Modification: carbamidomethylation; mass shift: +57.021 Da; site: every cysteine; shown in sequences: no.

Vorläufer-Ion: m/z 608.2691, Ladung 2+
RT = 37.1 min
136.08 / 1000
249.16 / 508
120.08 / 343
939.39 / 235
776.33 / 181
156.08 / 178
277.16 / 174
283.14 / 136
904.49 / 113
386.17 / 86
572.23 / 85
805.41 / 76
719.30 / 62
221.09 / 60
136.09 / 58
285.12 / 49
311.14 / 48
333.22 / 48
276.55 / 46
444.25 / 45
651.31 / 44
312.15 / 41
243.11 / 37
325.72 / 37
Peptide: YLYGFGETEH (weak, 50%) / YIYGFGETEH (weak, 50%)
Measured neutral mass: 1214.524 Da
Ion assignments under the best match:
* 120.08 = imm. F
* 136.08 = imm. Y
* 156.08 = y1
* 249.16 = a2
* 277.16 = b2
* 285.12 = y2
* 386.17 = y3
* 572.23 = y5
* 719.30 = y6
* 776.33 = y7
* 939.39 = y8

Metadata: This one is from Homo sapiens. Products resuspended in water, centrifuged into soluble and insoluble fractions; SDS boiling, bead-beating, FASP trypsin/LysC digestion, C18 cleanup; label-free DDA on Vanquish Neo nanoLC with EASY-Spray C18 column and Orbitrap Exploris 480. Digestion enzyme: trypsin. Instrument = Orbitrap Exploris 480; fragmentation = HCD.